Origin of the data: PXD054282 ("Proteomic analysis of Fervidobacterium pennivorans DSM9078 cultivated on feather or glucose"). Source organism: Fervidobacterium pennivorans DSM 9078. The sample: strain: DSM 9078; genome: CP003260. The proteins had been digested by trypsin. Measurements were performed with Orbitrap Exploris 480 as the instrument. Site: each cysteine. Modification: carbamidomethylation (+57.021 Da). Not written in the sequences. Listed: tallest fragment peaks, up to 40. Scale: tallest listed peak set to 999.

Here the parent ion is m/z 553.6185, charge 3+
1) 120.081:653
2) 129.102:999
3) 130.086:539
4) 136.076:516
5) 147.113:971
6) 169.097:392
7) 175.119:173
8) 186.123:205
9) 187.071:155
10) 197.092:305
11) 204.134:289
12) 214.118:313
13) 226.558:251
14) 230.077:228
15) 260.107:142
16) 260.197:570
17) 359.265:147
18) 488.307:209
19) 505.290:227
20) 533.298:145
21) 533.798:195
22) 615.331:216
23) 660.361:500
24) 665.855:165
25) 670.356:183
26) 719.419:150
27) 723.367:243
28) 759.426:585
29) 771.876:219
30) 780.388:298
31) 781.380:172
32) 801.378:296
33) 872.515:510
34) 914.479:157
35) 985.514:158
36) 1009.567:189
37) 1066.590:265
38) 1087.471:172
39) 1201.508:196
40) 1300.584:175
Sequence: VNDTYGHLVGDEVLK - low, 50%; else VNDTYGHIVGDEVLK - low, 50%
The sequence fits with Ile and with Leu.
Peaks accounted for (top candidate): {"129.102": "y1-H2O", "130.086": "y1-NH3", "136.076": "imm. Y", "147.113": "y1", "186.123": "a2", "197.092": "b2-NH3", "214.118": "b2", "230.077": "int. ND", "260.197": "y2", "359.265": "y3", "488.307": "y4", "505.290": "y9^2", "533.798": "y10^2", "615.331": "y11^2", "660.361": "y6", "665.855": "y12^2", "723.367": "y13^2", "759.426": "y7", "771.876": "y14-NH3^2", "780.388": "y14^2", "872.515": "y8", "1009.567": "y9", "1066.590": "y10", "1300.584": "b12"}